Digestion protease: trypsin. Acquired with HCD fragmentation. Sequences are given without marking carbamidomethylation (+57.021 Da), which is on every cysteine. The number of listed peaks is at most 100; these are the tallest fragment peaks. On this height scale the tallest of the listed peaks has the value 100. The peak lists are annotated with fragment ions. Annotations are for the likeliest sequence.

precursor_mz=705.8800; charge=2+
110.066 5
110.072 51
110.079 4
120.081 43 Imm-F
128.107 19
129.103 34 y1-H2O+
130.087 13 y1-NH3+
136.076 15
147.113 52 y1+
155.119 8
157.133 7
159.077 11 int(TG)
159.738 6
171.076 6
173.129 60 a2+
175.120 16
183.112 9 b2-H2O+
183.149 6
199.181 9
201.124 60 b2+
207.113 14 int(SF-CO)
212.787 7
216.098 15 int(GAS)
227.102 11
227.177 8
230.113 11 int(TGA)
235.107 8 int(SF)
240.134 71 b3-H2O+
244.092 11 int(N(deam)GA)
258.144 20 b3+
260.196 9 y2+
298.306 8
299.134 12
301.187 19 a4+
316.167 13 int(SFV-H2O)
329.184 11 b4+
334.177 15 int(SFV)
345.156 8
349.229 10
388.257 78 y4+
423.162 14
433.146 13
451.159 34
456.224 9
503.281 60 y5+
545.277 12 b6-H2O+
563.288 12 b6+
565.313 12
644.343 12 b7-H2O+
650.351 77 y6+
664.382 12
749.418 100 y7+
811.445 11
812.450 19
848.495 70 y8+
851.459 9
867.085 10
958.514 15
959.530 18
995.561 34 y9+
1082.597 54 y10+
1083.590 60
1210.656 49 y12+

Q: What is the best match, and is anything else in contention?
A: VTGASFVVFN(deam)GALK (0.90)

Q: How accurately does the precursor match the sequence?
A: A theoretical m/z of 705.8850 puts the error at -7.1 ppm.

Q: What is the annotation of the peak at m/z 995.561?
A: The identity of the m/z 995.561 peak is y9+: the last 9 residues (FVVFNGALK), charge 1+.